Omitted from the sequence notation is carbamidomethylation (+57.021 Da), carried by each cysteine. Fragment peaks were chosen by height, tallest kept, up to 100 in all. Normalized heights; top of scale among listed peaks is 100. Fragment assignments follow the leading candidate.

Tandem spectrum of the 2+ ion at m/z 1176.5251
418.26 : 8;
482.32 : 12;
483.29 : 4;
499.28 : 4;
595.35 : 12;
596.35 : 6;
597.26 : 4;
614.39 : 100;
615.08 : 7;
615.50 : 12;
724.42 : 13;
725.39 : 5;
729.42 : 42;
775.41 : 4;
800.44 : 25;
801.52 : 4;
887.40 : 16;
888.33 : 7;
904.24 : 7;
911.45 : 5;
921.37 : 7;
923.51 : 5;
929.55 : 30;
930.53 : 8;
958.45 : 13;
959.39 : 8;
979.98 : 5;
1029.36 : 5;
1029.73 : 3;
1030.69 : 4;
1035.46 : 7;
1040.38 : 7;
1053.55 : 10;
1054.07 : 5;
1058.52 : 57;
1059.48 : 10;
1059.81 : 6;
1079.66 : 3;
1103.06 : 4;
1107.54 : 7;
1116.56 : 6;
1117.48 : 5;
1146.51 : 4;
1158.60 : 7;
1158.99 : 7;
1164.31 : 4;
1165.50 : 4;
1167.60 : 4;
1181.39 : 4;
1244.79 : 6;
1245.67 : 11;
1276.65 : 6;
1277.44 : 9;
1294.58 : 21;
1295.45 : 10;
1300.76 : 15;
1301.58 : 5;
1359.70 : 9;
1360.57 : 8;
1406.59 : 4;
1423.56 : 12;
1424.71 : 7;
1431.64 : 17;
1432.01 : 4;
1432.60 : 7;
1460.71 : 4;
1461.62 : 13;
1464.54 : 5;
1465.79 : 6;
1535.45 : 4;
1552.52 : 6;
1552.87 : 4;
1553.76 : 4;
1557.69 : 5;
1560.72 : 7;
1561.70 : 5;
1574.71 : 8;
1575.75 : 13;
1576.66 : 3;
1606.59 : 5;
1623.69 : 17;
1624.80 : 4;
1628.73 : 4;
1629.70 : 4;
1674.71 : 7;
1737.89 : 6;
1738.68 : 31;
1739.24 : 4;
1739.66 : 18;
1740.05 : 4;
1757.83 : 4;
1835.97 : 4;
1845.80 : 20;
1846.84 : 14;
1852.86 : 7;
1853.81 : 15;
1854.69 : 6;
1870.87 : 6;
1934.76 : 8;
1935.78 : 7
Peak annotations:
mz,ion
418.26,y4
614.39,y6 +PV
729.42,y7 +D
800.44,y8 +A
929.55,y9 +E
1058.52,y10 +E
1300.76,y12 +EI
1431.64,y13 +M
1560.72,y14 +E
1674.71,y15 +N
1845.80,y17 +GN
923.51,y17^2+
979.98,y18^2+ +I
1053.55,y19^2+ +F
921.37,b8
1181.39,b10 +ME
1294.58,b11 +I
1423.56,b12 +E
1552.52,b13 +E
1623.69,b14 +A
1738.68,b15 +D
1934.76,b17 +PV
499.28,y5-H2O
911.45,y9-H2O
775.41,b7-NH3
1035.46,b9-NH3
1276.65,b11-H2O
1277.44,b11-NH3
1406.59,b12-NH3
1606.59,b14-NH3
1167.60,precursor-H2O^2+
801.52,y8 isotope
930.53,y9 isotope
1059.48,y10 isotope
1295.45,b11 isotope
1301.58,y12 isotope
1424.71,b12 isotope
1561.70,y14 isotope
1624.80,b14 isotope
1846.84,y17 isotope
1935.78,b17 isotope
ID: DMFIGNNEMEIEEADPVSGVR (99%)
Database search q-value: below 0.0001; Precursor neutral mass: 2351.036 Da; Order not fixed by the main ion series: D1-M2, G5-N6, P16-V17, S18-R21

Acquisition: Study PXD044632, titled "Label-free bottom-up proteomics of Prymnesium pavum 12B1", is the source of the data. Species sampled: Prymnesium parvum. Conditions of this sample: strain: 12B1; material: lyophilized cell pellet; extract: tryptic peptides (urea/SDS lysate). The digesting enzyme was trypsin. How were the spectra acquired? On Orbitrap Fusion, using CID. Low-resolution MS/MS; allow 0.5 m/z on fragment masses.